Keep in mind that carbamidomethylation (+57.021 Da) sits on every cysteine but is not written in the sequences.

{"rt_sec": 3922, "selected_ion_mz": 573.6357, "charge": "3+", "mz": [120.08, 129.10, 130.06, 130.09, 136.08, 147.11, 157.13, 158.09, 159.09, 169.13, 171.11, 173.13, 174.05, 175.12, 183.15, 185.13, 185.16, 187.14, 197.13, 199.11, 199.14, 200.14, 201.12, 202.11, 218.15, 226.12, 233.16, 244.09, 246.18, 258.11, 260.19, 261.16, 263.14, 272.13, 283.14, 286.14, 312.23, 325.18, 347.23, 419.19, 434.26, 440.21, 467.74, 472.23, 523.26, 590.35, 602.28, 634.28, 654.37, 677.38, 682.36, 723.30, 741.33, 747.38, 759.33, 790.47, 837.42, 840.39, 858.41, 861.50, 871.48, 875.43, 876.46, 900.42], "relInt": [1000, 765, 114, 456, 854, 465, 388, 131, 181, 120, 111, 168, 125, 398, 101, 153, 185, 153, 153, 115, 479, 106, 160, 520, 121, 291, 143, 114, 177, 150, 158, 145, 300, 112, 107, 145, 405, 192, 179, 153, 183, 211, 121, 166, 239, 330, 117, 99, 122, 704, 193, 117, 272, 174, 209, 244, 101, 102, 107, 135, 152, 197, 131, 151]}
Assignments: 147.11 [y1], 260.19 [y2], 347.23 [y3], 434.26 [y4], 590.35 [y6], 677.38 [y7], 790.47 [y8], 861.50 [y9], 759.33 [b7], 858.41 [b8], 129.10 [y1-H2O], 130.09 [y1-NH3], 741.33 [b7-H2O], 840.39 [b8-H2O], 325.18 [internal PVQ], 440.21 [internal PVQD]
ID: MPVQDTSVALSGVSSLK
Match probability: 0.99
Calculated monoisotopic mass: 1717.8920 Da | Precursor mass error: -3.9 ppm | Explained intensity: 32% | Cleavages seen: 9 of 16 | From protein: Fibronectin type-III domain-containing protein (NITMOv2_3374, A0A0K2GFN6) | Species: Nitrospira moscoviensis | Stretches of unproven order: M1-S7, G12-V13

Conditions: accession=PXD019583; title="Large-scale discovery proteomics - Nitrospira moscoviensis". Derived from Nitrospira moscoviensis. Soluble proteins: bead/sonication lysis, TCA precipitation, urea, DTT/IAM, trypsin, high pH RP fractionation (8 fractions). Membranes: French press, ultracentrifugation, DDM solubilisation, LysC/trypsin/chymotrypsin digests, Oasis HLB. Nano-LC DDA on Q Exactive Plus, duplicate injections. Sample conditions: run type: fraction series; strain: M-1; genome: NZ_CP011801.1; material: cells; medium: NOB mineral salts medium with nitrite; setting: membrane bioreactor, steady state; extract: soluble protein fraction, high pH reversed-phase fractionated; fraction: high pH fraction 6. Digested with trypsin.